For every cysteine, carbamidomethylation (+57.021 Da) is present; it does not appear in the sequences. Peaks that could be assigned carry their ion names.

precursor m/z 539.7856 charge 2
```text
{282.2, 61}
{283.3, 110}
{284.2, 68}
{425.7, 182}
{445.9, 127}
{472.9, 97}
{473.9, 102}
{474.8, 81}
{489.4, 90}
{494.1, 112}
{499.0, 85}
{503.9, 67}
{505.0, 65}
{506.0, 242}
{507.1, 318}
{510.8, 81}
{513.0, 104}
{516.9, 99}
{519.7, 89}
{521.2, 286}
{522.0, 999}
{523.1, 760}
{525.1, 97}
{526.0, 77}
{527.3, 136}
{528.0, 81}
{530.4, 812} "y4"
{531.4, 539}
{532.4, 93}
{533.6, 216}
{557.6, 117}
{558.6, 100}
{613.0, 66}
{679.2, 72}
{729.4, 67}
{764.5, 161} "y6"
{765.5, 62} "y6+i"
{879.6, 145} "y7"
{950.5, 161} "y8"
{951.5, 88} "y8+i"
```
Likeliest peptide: KAN(deam)SFQQVR, fair; else KANSFQQ(deam)VR, speculative; else KANSFQ(deam)QVR, speculative
Species: Mus musculus

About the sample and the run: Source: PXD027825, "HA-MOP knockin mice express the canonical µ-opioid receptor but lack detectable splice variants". Species of origin: Mus musculus. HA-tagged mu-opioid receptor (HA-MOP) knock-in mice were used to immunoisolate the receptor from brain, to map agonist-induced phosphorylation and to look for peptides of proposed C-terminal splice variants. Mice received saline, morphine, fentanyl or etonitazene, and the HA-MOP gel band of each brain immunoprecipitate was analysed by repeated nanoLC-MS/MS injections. Sample conditions: material: brain HA immunoprecipitate, HA-MOP gel band; genotype: HA-MOP knock-in (HA-tagged Oprm1); treatment: etonitazene; dose: 30 µg/kg i.p; time: 30 min; extract: anti-HA immunoprecipitation, in-gel tryptic digest. Protein digestion was performed with trypsin. Run on LTQ Orbitrap Velos, fragmented with CID. Expect fragment mass errors of up to 0.5 m/z.